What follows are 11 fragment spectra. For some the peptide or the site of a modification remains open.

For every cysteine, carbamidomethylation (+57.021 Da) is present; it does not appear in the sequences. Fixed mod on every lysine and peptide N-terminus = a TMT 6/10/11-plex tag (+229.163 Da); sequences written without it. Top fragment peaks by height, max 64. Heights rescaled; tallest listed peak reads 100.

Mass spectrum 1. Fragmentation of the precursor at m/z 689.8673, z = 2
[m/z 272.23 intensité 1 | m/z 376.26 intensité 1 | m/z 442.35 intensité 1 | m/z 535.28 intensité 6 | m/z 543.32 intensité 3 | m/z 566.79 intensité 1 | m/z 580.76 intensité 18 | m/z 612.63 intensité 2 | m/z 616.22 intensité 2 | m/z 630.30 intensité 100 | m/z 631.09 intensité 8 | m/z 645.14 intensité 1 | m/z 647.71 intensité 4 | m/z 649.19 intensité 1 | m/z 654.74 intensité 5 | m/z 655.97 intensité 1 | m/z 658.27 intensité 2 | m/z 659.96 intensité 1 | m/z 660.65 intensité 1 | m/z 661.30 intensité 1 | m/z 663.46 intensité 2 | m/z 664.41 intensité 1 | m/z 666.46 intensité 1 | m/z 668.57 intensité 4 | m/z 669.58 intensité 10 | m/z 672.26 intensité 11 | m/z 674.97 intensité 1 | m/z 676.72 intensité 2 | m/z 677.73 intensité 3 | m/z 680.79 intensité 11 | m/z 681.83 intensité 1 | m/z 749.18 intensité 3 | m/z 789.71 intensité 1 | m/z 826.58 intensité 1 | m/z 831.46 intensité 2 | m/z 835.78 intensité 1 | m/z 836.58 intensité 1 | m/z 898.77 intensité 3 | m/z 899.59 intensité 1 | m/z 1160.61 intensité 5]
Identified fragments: b4+ = 630.30 | p-H2O++ = 680.79 | b8+ = 1160.61 | y6+ = 749.18 | b3+ = 543.32
Proposed peptides:
1) LVTSPCCIVT - 65%

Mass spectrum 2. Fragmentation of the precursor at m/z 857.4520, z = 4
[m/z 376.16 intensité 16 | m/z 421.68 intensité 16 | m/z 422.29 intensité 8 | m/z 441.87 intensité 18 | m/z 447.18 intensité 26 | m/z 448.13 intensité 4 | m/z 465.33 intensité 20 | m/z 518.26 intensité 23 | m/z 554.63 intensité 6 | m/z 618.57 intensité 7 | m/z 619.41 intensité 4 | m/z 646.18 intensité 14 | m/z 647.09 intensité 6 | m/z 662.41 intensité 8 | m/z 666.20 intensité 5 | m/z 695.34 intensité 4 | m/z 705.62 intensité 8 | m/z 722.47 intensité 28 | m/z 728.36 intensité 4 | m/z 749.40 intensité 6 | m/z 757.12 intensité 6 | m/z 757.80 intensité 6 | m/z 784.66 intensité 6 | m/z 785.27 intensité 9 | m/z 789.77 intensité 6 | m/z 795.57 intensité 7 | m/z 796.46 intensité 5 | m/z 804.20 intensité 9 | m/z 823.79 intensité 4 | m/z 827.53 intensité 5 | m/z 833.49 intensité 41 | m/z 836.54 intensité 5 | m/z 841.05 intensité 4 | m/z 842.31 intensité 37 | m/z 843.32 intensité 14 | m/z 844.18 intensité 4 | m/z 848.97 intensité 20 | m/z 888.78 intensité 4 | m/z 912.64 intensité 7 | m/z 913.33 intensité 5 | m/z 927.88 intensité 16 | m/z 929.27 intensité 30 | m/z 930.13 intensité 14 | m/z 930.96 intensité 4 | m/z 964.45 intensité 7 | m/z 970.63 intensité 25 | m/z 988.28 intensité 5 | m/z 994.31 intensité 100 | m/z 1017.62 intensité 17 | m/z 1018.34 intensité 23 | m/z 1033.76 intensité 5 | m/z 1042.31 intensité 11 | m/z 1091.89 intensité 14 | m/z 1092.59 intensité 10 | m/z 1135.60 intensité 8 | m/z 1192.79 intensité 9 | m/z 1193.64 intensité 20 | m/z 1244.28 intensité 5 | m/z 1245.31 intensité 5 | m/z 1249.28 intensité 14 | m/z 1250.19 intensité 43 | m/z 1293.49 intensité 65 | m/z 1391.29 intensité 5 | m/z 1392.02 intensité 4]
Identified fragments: b23++ = 1293.49 | y6+ = 842.31 | y7+ = 929.27 | y2+ = 447.18 | b16++ = 970.63 | y3+ = 518.26 | y7++ = 465.33 | b14++ = 848.97 | b6++ = 441.87 | y6++ = 421.68 | y1+ = 376.16 | b22++ = 1249.28 | y6+ isotope = 843.32 | y4+ = 646.18 | b19++ = 1091.89 | b18++ or y8+ = 1042.31 | b13++ = 785.27 | b21++ = 1192.79 | b20++ = 1135.60 | b10++ = 662.41 | b8++ = 554.63 | y4+ isotope = 647.09 | b12++ = 749.40 | b25++ = 1391.29 | y5-NH3+ = 728.36 | y2+ isotope = 448.13
Proposed peptides:
1) ARPSQLPEQSSSAQQN[Deamidated]GSVSDISPVQAAK - 90%
2) ARPSQLPEQSSSAQQ[Deamidated]NGSVSDISPVQAAK - 5%
The doubt is over which residue is modified.
Formula: C138[13C]8H242N40[15N]2O52; Matched intensity: 48%

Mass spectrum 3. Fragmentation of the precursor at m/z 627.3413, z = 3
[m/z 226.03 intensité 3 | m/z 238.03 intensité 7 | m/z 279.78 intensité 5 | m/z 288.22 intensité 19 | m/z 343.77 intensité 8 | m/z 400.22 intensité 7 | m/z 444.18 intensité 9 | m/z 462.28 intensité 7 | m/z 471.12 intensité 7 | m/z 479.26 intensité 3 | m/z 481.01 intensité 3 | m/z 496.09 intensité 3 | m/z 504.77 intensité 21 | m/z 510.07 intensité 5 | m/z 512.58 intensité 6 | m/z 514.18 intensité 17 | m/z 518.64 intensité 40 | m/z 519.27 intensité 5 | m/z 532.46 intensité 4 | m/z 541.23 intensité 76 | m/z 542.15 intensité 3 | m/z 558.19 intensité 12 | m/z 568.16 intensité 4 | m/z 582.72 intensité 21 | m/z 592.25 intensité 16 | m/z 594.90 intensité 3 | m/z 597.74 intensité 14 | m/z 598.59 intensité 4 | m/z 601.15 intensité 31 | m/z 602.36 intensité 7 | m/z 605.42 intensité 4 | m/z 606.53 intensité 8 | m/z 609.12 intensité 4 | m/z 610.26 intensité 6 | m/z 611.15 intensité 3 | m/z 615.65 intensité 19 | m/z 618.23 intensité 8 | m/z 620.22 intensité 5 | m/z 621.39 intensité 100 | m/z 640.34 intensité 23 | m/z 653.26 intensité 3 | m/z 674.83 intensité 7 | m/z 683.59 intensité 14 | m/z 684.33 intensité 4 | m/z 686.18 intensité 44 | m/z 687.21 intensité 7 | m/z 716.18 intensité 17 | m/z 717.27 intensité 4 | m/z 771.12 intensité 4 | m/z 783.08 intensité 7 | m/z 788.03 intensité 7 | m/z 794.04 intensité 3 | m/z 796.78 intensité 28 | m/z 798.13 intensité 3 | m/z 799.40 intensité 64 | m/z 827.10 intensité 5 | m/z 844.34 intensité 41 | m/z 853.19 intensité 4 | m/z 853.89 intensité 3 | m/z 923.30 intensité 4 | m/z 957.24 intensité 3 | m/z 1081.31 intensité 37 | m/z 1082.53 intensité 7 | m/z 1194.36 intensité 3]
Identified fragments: p-H2O+++ = 621.39 | y10++ = 541.23 | b5+ = 799.40 | b4+ = 686.18 | y7+ = 844.34 | b8++ = 518.64 | y10+ = 1081.31 | y5+ = 601.15 | b13++ = 796.78 | b10++ = 640.34 | b9++ = 582.72 | y2+ = 288.22 | y4+ = 514.18 | y6+ = 716.18 | y11++ = 597.74 | b11++ = 683.59 | b3+ = 558.19 | b2+ = 444.18 | b4++ = 343.77 | b4+ isotope = 687.21 | y8++ = 471.12 | y9++ = 512.58 | y6+ isotope = 717.27 | y11+ = 1194.36 | y4-H2O+ = 496.09
Proposed peptides:
1) TLNQLGT[Dehydrated]PQDSPELR - 30%
2) TLNQLGTPQD[Dehydrated]SPELR - 20%
The doubt is over which residue is modified.

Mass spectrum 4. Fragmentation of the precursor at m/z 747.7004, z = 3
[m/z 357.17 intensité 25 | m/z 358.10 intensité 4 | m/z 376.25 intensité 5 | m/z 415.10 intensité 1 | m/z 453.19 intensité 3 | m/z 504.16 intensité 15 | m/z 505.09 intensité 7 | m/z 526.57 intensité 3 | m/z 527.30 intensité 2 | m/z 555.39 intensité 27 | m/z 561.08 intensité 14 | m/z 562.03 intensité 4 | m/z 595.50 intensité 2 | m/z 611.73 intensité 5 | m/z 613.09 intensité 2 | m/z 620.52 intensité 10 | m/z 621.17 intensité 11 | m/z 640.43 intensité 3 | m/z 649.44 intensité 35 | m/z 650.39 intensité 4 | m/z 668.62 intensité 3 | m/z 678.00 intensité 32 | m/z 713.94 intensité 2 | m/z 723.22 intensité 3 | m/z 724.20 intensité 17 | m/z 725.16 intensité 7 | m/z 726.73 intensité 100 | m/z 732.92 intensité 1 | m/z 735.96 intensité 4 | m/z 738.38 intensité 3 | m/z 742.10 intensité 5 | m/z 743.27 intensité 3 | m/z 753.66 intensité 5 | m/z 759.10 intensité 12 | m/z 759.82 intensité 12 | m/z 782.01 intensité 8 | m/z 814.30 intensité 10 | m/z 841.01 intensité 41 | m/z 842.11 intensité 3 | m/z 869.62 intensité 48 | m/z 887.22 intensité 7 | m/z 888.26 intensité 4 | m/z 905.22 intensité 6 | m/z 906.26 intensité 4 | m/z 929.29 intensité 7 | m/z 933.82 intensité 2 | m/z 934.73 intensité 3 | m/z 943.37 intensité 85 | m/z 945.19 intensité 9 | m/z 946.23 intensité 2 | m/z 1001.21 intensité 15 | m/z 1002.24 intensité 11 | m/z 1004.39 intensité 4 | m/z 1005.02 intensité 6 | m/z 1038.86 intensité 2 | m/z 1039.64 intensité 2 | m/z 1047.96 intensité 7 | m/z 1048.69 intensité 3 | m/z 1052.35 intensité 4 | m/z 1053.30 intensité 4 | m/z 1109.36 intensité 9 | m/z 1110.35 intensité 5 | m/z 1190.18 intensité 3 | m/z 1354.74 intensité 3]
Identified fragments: b15++ = 943.37 | b14++ = 869.62 | b13++ = 841.01 | b10++ = 649.44 | b11++ = 678.00 | b8++ = 555.39 | y3+ = 357.17 | y6+ = 724.20 | y9+ = 1001.21 | y4+ = 504.16 | y5+ = 561.08 | b12++ = 759.10 | b9++ = 621.17 | y9+ isotope = 1002.24 | b8+ = 1109.36 | y7+ = 887.22 | b17++ = 1047.96 | y4+ isotope = 505.09 | b6+ = 905.22 | b8+ isotope = 1110.35 | b9-H2O++ = 611.73 | y5+ isotope = 562.03 | b7+ = 1052.35 | b6+ isotope = 906.26 | b4+ = 613.09 | b15-H2O++ = 933.82 | b17-H2O++ = 1038.86
Proposed peptides:
1) VGNIEYFGMGGYYGFPLQ - 90%
Formula: C104[13C]4H150N21[15N]O28S; Matched intensity: 64%; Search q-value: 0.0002

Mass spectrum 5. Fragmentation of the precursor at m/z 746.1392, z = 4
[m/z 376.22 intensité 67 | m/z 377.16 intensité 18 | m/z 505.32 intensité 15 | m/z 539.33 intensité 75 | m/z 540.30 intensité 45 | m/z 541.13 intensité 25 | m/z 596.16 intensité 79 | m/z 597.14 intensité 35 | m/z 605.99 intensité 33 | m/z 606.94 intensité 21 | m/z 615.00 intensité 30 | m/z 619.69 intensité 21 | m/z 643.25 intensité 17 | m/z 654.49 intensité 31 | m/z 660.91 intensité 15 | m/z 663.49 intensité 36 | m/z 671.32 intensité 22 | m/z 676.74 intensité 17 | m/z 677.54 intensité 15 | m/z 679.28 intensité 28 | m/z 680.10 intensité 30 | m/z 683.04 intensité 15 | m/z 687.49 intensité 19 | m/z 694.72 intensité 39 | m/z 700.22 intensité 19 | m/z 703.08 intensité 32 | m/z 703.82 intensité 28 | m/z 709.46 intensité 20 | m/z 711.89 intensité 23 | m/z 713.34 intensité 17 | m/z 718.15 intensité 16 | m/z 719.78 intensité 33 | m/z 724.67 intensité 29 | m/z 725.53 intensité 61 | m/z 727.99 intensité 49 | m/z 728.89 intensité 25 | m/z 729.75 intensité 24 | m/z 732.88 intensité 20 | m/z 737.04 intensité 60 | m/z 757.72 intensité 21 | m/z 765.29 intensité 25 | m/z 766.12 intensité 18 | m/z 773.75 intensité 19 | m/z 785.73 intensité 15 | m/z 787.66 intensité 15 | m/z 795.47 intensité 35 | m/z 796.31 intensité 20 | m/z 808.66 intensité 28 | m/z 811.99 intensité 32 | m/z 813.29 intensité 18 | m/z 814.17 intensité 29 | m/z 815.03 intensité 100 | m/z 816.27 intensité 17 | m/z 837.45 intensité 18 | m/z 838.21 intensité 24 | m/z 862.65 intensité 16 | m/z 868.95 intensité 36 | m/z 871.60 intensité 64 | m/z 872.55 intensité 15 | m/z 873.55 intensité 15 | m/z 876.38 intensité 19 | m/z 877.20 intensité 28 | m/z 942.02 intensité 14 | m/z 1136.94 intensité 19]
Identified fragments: b14++ = 815.03 | y3+ = 596.16 | y2+ = 539.33 | y1+ = 376.22 | b15++ = 871.60 | y3+ isotope = 597.14 | y13++ = 811.99 | b13++ = 765.29 | y4+ = 709.46 | y14++ = 876.38 | y1+ isotope = 377.16 | y15++ = 942.02
Proposed peptides:
1) GPELGPETSMEGDVLDTLEALGYK via the M+2 peak - 90%
Formula: C125[13C]8H213N27[15N]2O45S; Matched intensity: 29%; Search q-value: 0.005

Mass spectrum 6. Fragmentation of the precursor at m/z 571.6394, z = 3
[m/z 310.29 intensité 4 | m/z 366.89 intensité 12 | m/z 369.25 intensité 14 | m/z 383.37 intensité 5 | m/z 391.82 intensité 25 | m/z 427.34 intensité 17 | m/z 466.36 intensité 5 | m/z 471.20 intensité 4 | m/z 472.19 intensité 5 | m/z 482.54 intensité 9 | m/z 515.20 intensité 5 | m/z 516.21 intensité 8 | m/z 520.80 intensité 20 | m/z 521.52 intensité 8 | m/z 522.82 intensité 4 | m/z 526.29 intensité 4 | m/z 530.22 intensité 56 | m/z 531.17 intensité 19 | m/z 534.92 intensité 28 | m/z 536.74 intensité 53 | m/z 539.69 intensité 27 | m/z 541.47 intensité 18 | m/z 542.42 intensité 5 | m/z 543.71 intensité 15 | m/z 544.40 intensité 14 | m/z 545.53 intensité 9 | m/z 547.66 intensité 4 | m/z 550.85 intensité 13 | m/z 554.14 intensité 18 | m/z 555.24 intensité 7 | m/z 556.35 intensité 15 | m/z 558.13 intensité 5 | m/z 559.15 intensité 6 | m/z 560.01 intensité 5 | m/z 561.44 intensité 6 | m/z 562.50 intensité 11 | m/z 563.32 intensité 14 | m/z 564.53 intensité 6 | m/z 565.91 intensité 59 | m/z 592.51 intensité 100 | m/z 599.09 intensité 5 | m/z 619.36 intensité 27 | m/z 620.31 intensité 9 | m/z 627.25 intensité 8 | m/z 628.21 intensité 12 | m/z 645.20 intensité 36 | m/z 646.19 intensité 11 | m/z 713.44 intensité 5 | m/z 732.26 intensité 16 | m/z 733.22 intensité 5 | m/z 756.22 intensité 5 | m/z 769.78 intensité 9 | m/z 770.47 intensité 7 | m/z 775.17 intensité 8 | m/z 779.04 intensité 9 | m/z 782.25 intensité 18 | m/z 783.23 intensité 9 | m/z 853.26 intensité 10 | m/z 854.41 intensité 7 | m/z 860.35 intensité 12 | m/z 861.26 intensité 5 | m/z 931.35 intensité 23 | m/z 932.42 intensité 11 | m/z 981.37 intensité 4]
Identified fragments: b8++ = 592.51 | p-H2O+++ = 565.91 | y5+ = 530.22 | y6+ = 645.20 | b7++ = 534.92 | b3+ = 619.36 | y7++ = 391.82 | b6+ = 931.35 | y5+ isotope = 531.17 | y7+ = 782.25 | y8++ = 427.34 | b4+ = 732.26 | y6-NH3+ = 628.21 | b5+ = 860.35 | b6+ isotope = 932.42 | y6+ isotope = 646.19 | y8+ = 853.26 | b12++ = 769.78 | b3+ isotope = 620.31 | y7+ isotope = 783.23 | y8+ isotope = 854.41 | b2+ = 472.19 | b11++ = 713.44 | b5+ isotope = 861.26 | b4+ isotope = 733.22 | y9+ = 981.37 | y10++ = 547.66
Proposed peptides:
1) QNFLQAHN[Deamidated]GQGLR - 95%
Formula: C71[13C]4H118N23[15N]O22; Matched intensity: 58%; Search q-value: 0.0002

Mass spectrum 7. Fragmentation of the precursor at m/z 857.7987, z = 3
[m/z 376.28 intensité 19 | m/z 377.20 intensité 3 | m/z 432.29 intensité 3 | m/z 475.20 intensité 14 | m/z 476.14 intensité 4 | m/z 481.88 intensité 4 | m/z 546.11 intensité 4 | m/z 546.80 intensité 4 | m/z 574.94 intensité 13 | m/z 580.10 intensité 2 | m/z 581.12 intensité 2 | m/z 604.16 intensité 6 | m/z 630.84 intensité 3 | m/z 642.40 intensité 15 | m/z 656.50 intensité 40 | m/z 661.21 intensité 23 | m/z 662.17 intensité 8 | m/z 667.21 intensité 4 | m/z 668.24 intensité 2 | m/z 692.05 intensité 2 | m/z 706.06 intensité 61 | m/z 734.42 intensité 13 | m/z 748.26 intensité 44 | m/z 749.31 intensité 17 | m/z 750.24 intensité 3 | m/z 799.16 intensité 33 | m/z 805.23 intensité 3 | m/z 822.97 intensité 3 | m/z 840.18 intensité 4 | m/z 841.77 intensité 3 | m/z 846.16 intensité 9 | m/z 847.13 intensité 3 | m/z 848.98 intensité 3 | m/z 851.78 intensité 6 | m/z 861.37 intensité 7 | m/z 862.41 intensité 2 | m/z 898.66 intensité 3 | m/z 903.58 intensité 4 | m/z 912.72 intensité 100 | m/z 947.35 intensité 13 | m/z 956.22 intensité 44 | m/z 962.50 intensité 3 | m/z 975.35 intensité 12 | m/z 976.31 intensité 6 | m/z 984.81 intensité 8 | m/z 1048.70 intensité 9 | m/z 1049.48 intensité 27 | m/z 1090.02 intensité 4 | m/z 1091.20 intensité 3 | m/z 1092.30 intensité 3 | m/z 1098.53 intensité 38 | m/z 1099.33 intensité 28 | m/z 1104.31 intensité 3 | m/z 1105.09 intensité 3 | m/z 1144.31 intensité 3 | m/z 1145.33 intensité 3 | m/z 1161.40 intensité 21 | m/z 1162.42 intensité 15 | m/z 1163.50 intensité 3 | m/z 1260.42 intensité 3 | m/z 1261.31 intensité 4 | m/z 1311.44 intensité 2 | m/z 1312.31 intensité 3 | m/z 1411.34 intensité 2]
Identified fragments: b15++ = 912.72 | b11++ = 706.06 | y5+ = 748.26 | b16++ = 956.22 | b10++ = 656.50 | b19++ = 1098.53 | b13++ = 799.16 | b18++ = 1049.48 | y4+ = 661.21 | y9+ = 1161.40 | y1+ = 376.28 | y5+ isotope = 749.31 | y9+ isotope = 1162.42 | y2+ = 475.20 | b16-NH3++ or b16-H2O++ = 947.35 | b9++ = 574.94 | b12++ = 734.42 | y7+ = 975.35 | b17++ = 984.81 | y4+ isotope = 662.17 | y6+ = 861.37 | y3+ = 604.16 | y7+ isotope = 976.31 | b4+ = 667.21 | b8++ = 546.11 | y2+ isotope = 476.14 | y10++ = 630.84 | y1+ isotope = 377.20 | y13++ = 805.23 | b6++ = 432.29 | b7+ = 962.50 | y6+ isotope = 862.41 | b3+ = 580.10 | b10+ = 1311.44 | b4+ isotope = 668.24
Proposed peptides:
1) NVHSPVVEGYVGENISGEVK - 99%
Formula: C108[13C]8H185N27[15N]2O36; Matched intensity: 82%; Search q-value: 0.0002

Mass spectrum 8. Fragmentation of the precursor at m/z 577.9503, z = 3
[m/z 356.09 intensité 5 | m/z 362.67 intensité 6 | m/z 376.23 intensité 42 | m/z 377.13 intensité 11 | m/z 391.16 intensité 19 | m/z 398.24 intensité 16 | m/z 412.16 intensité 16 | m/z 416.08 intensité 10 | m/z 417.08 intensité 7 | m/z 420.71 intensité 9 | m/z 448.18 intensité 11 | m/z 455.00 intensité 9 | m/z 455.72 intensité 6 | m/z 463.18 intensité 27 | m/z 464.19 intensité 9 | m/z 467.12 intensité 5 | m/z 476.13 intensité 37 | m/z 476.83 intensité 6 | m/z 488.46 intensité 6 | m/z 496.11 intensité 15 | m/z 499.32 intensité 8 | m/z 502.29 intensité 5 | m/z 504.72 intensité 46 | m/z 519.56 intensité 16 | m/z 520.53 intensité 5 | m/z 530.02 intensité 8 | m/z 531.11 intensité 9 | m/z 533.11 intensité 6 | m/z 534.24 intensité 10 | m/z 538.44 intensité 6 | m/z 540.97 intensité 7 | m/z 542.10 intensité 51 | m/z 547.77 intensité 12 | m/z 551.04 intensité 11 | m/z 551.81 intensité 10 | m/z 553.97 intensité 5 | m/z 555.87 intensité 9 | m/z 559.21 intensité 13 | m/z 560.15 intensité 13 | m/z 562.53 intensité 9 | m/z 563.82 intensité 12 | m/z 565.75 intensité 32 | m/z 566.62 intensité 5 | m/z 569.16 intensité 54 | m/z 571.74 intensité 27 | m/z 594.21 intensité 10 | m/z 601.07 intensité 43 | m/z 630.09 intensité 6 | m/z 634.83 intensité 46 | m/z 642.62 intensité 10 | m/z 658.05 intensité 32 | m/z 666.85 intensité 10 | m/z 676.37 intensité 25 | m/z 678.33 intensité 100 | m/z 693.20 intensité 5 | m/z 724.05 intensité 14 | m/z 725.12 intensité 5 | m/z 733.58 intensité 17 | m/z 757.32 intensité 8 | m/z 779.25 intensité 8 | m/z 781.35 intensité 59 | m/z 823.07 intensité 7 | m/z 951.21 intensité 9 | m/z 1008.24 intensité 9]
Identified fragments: y6+ = 781.35 | b6++ = 504.72 | b5++ = 476.13 | b3+ = 676.37 | y6++ = 391.16 | y4-NH3+ = 560.15 | y4-H2O+ = 559.21 | y3+ = 448.18 | b10++ = 779.25 | y5++ = 362.67
Proposed peptides:
1) LW[Dioxidation]DFQGFECIR - 85%
Formula: C76[13C]4H115N18[15N]O22S; Matched intensity: 22%; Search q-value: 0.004

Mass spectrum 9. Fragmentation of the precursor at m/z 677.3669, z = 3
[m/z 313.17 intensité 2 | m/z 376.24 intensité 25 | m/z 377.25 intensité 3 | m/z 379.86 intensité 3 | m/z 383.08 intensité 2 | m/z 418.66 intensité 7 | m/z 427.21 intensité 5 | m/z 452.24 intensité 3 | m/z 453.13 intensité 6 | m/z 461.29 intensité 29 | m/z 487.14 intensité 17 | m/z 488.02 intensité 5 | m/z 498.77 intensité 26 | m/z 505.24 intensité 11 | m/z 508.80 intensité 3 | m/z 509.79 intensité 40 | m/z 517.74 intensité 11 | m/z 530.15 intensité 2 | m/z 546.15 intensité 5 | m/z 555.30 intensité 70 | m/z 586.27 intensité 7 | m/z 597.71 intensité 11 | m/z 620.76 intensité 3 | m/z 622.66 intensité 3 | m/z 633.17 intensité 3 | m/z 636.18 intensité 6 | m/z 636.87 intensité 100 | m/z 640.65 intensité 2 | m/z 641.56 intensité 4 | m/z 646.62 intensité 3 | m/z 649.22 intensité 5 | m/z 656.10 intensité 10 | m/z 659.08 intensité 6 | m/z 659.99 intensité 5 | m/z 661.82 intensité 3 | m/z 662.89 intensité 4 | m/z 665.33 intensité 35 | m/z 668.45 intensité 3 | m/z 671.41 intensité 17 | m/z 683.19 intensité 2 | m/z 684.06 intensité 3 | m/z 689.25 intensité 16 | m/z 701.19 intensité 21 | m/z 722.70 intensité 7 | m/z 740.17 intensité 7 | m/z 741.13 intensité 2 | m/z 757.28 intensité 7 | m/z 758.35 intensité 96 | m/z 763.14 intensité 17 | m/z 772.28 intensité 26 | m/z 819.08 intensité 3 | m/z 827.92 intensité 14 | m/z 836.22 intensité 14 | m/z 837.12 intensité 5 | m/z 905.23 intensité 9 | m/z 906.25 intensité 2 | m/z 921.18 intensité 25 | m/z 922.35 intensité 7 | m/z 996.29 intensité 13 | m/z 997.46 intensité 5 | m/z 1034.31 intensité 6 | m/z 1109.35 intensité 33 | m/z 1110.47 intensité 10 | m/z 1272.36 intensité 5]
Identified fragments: b8++ = 636.87 | y5+ = 758.35 | b7++ = 555.30 | b9++ = 665.33 | b7+ = 1109.35 | y6++ = 461.29 | b6++ = 498.77 | y6+ = 921.18 | y1+ = 376.24 | y4+ = 701.19 | b11++ = 763.14 | y2-H2O+ = 487.14 | b4+ = 689.25 | b5+ = 836.22 | b12++ = 827.92 | b6+ = 996.29 | y8++ = 597.71 | y7++ = 517.74 | y2+ = 505.24 | b7+ isotope = 1110.47 | b9-H2O++ = 656.10 | y3-H2O+ = 586.27 | y6+ isotope = 922.35 | y5-H2O+ = 740.17 | y7+ = 1034.31 | b6+ isotope = 997.46 | b8+ = 1272.36 | y2-H2O+ isotope = 488.02 | b5+ isotope = 837.12 | y1+ isotope = 377.25 | y4-H2O+ = 683.19 | y5-H2O+ isotope = 741.13
Proposed peptides:
1) VFNVFCLYGN[Ammonia-loss]VEK - 70%

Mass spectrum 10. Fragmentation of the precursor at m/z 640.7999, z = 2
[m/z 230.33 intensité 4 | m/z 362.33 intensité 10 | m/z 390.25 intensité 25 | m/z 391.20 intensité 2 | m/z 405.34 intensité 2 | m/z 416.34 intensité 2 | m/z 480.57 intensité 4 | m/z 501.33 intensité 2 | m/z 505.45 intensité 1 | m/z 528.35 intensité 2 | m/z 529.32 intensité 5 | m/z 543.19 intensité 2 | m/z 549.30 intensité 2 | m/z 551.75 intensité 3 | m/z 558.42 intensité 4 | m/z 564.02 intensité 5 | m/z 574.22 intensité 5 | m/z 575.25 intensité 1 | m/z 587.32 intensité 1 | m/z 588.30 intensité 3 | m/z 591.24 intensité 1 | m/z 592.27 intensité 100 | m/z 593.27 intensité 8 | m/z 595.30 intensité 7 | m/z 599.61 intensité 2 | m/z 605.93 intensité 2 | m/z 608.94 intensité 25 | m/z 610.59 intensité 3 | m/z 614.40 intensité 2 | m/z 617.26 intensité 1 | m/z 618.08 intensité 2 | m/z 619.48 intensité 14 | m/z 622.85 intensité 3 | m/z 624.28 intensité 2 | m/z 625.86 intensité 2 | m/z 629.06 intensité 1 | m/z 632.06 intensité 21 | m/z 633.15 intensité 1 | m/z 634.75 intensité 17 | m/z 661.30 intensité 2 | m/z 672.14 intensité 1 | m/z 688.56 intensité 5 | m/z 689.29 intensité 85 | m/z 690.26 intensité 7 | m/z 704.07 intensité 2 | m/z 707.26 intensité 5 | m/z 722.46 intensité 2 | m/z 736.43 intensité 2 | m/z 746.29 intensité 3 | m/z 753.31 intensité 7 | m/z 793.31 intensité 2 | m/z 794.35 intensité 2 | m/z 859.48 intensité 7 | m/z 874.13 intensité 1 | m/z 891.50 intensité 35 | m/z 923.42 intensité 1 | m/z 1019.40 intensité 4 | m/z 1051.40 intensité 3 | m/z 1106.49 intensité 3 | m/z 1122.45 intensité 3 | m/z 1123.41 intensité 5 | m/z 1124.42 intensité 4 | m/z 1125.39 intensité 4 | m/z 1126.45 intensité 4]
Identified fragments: y5+ = 592.27 | b4+ = 689.29 | y8+ = 891.50 | b1+ = 390.25 | p-H2O++ = 632.06 | a1+ = 362.33 | y5+ isotope = 593.27 | b6+ = 859.48 | y6+ = 707.26 | b7+ = 1019.40 | b5+ = 746.29 | b8+ = 1106.49 | a4+ = 661.30 | b1+ isotope = 391.20
Proposed peptides:
1) CPSN[Deamidated]GLCSR - 99%
Formula: C47[13C]4H86N15[15N]O18S2; Matched intensity: 62%; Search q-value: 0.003

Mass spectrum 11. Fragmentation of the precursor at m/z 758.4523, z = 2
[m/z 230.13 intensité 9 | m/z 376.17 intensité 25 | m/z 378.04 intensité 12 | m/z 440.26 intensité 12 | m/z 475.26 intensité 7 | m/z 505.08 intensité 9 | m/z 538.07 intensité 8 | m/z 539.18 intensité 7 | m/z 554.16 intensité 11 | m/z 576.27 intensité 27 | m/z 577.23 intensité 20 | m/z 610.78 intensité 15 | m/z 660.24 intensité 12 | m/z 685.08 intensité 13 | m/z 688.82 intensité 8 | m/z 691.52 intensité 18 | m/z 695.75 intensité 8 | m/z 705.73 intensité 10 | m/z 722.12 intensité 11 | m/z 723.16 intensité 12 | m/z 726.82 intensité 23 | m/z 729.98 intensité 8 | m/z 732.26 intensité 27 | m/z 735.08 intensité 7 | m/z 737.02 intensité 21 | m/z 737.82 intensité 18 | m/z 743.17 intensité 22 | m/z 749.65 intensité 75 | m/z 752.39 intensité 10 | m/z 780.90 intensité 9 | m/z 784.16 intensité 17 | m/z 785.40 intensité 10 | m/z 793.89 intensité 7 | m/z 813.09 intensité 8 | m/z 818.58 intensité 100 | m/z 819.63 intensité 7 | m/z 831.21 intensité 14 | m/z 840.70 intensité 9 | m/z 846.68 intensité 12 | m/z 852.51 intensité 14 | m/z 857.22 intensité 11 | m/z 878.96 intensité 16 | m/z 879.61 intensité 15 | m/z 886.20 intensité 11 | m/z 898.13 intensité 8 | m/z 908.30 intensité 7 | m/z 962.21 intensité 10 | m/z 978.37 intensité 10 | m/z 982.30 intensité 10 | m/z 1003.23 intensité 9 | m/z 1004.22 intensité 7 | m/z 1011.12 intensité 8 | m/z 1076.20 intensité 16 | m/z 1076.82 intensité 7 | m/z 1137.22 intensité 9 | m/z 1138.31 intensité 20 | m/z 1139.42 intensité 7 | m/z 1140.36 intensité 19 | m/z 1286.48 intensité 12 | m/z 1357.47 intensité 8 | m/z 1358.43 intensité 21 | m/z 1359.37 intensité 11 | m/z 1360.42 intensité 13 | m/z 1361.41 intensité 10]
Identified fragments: p-H2O++ = 749.65 | y4+ = 732.26 | y1+ = 376.17 | b8+ = 1140.36 | b5+ = 784.16 | y7+ = 1076.20 | y5+ = 831.21 | b4+ = 685.08 | b2+ = 440.26 | b3+ = 554.16 | y6+ = 962.21 | y2+ = 505.08 | b6+ = 898.13
Proposed peptides:
1) PINMVNLEK - 99%
Formula: C62[13C]8H120N14[15N]2O18S; Matched intensity: 27%; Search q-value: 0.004

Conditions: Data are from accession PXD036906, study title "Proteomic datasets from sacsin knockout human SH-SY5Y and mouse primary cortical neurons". The biological source of the sample is Mus musculus. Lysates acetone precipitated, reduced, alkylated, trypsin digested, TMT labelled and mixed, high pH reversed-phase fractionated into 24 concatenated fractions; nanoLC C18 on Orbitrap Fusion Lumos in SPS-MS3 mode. The protease used was trypsin. The data were collected using CID fragmentation. Fragments were measured at unit resolution, so match them within 0.5 m/z.